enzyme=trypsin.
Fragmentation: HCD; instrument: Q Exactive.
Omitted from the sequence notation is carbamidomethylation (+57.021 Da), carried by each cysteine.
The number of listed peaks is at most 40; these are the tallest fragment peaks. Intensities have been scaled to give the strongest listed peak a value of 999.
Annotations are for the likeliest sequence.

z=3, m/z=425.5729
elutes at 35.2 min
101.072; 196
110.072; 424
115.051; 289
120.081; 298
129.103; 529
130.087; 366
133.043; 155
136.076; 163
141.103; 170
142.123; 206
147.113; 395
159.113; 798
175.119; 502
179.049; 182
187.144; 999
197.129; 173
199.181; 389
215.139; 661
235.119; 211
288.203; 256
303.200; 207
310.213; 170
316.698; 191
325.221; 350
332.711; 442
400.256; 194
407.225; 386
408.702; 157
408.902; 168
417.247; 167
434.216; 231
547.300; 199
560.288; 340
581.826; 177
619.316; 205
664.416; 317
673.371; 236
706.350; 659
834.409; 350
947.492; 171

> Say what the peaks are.
y1 at 175.119, y4 at 619.316, y5 at 706.350, y6 at 834.409, y7 at 947.492, b2 at 215.139, y6-H2O++ at 408.702, b2-H2O at 197.129, b3-H2O at 310.213, a2 at 187.144, imm(Q) at 101.072

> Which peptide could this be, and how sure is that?
ITLLQSSK[+114.0429]DR (prob. 99%)

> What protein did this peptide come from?
CBP80/20-dependent translation initiation factor (CTIF, O43310), residues 340 to 349.

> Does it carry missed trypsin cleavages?
There are none.

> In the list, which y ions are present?
y1, y4, y5, y6 and y7.

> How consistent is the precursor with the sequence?
Theoretical m/z 425.5736; mass error -1.7 ppm.